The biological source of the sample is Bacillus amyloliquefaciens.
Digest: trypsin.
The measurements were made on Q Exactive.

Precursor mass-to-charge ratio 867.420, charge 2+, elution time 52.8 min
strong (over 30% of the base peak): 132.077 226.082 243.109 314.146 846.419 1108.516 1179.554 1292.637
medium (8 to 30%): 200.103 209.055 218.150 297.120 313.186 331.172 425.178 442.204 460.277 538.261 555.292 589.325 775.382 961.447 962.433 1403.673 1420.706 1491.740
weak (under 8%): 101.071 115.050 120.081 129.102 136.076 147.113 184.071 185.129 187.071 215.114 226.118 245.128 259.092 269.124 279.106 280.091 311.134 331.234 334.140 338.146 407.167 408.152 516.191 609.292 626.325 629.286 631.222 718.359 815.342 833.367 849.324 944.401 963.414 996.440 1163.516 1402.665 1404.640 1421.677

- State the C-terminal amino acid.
  Lysine, symbol K.

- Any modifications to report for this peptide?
  No.

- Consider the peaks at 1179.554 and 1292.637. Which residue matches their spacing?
  Gap: 113.083 | Match: leucine or isoleucine (L/I) | Residue mass: 113.084

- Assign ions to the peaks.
  147.11 (y1+); 218.15 (y2+); 331.23 (y3+); 460.28 (y4+); 589.33 (y5+); 718.36 (y6+); 775.38 (y7+); 846.42 (y8+); 961.45 (y9+); 1108.52 (y10+); 1179.55 (y11+); 1292.64 (y12+); 1420.71 (y13+); 1491.74 (y14+); 243.11 (b2+); 314.15 (b3+); 442.20 (b4+); 555.29 (b5+); 626.33 (b6+); 129.10 (y1-H2O+); 1403.67 (y13-NH3+); 226.08 (b2-NH3+); 297.12 (b3-NH3+); 425.18 (b4-NH3+); 538.26 (b5-NH3+); 215.11 (a2+); 185.13 (int. LA); 187.07 (int. DA); 200.10 (int. QA); 259.09 (int. EE); 313.19 (int. AQL); 334.14 (int. AFD); 101.07 (imm(Q)); 120.08 (imm(F))

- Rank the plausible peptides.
  NQAQLAFDAGEEELAK [almost certain]

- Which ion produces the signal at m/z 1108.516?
  m/z 1108.516 represents y10+, namely the last 10 residues (FDAGEEELAK), charge 1+.

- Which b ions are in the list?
  b2, b3, b4, b5 and b6.

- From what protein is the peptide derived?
  Protein LiaH (BKP66_09305, A0AAP7N7N9), residues 72 to 87; number of other genes with the same peptide: 1.

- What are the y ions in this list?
  y1, y2, y3, y4, y5, y6, y7, y8, y9, y10, y11, y12, y13 and y14.